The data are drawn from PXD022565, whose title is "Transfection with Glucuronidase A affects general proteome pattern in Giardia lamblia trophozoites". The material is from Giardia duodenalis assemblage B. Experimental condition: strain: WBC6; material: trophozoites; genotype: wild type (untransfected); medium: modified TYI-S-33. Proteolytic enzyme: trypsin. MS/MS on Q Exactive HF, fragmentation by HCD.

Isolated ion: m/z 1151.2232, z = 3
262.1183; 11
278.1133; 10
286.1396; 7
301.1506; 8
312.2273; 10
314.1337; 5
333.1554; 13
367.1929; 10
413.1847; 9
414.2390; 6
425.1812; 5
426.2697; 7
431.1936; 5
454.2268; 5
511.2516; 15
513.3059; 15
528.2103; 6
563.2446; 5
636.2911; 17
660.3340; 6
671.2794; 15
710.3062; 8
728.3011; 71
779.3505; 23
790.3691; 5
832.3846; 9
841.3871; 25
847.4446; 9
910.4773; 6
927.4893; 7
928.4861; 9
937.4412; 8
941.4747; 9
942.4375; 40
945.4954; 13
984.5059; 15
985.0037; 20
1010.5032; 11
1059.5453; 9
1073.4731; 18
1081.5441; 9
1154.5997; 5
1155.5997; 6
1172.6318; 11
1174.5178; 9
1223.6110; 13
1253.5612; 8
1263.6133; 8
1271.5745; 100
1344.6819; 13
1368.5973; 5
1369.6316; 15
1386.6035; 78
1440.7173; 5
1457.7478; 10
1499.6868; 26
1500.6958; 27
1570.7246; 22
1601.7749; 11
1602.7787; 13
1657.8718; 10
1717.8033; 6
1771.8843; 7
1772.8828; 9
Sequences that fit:
1) IVVNSPSTFGGIGDLYNFALDPTMTIGC[Carbamidomethyl]GSYGK - tentative, 50%
2) IVVNSPSTFGGIGDLYNFAIDPTMTIGC[Carbamidomethyl]GSYGK - tentative, 50%
Precursor neutral mass: 3450.648 Da
Ions assigned, assuming the first: 1271.5745 (y12), 1386.6035 (y13), 728.3011 (y7), 942.4375 (y9), 1500.6958 (y14 iso1), 1499.6868 (y14), 841.3871 (y8), 1570.7246 (y15), 1073.4731 (y10), 636.2911 (y12++), 511.2516 (y5), 1369.6316 (y26-NH3++), 513.3059 (b5), 984.5059 (b10-H2O), 671.2794 (y6), 1344.6819 (b14), 333.1554 (internal NFA), 945.4954 (b9), 1172.6318 (b12), 262.1183 (internal NF), 1457.7478 (b15), 278.1133 (internal YN), 367.1929 (y3), 312.2273 (b3), 1059.5453 (b11), 928.4861 (b9-NH3), 1174.5178 (y11), 1253.5612 (y12-H2O), 301.1506 (internal VNS), 927.4893 (b9-H2O), 286.1396 (internal PST), 426.2697 (b4), 1155.5997 (b12-NH3), 1717.8033 (y16), 1440.7173 (b15-NH3), 1368.5973 (y13-H2O), 454.2268 (y4), 314.1337 (internal DPT), 431.1936 (internal PTMT), 425.1812 (internal YNF)
Probable co-eluting peptide: YGIPVGLTNYAAAYATGLLC[Carbamidomethyl]GR (2+, m/z 1151.09): 847.4446 (y8), 1010.5032 (y9), 1081.5441 (y10), 1223.6110 (y12), 1601.7749 (y15), 1771.8843 (y17)